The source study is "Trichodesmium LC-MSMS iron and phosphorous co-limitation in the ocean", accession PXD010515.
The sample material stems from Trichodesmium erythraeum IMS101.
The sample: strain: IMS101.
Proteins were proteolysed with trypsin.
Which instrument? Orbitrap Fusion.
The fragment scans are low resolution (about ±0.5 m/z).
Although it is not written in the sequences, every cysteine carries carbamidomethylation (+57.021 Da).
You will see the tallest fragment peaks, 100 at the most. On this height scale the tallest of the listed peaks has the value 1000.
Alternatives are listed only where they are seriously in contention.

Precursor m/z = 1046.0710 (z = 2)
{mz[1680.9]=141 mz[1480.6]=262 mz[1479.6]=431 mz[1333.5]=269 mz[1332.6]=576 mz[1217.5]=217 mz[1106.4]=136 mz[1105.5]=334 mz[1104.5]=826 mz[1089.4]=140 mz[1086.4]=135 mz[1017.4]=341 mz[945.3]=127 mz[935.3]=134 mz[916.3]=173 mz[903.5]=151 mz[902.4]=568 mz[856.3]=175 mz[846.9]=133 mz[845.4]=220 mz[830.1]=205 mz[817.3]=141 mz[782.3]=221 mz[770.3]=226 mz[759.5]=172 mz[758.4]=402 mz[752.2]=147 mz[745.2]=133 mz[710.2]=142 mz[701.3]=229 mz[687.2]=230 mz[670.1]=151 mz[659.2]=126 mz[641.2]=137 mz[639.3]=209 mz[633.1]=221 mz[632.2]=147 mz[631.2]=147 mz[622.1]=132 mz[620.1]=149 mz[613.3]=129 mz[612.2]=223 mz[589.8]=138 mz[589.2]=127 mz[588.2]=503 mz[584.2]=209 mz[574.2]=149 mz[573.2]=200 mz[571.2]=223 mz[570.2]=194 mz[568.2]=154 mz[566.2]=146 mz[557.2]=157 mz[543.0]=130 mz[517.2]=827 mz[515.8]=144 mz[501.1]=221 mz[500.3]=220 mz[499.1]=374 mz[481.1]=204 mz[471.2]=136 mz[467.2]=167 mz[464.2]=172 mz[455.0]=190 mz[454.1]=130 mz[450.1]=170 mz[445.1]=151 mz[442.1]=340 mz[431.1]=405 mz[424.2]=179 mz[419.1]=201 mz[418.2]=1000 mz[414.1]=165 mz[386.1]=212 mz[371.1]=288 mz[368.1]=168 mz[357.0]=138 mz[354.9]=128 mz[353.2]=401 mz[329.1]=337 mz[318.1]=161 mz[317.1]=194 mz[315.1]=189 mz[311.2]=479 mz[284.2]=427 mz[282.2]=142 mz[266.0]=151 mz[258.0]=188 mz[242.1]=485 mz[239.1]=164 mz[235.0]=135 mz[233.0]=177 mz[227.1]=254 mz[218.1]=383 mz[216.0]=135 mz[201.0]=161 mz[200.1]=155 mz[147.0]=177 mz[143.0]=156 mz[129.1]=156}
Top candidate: GLIQSLFDLSDGSGLAVTVAK
Conf.: confident
Not ruled out: n/a
Mods: none | Calculated mass: 2090.1259 Da | Bond coverage: 17 of 20 | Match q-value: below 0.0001 | Order taken from the database: G1-I3, Q4-S5
Marked peaks: 129.1: y1-H2O, 143.0: a2, 147.0: y1, 200.1: y2-H2O, 201.0: y2-NH3, 218.1: y2, 266.0: b3-H2O, 284.2: b3, 317.1: y3, 418.2: y4, 419.1: y4 iso1, 471.2: a5, 481.1: b5-H2O, 499.1: b5, 517.2: y5, 570.2: y6-H2O, 571.2: y6-NH3, 584.2: a6, 588.2: y6, 589.2: y6 iso1, 612.2: b6, 701.3: y7, 758.4: y8, 845.4: y9, 856.3: b8-H2O, 902.4: y10, 903.5: y10 iso1, 1017.4: y11, 1086.4: y12-H2O, 1104.5: y12, 1105.5: y12 iso1, 1217.5: y13, 1332.6: y14, 1479.6: y15, 1480.6: y15 iso1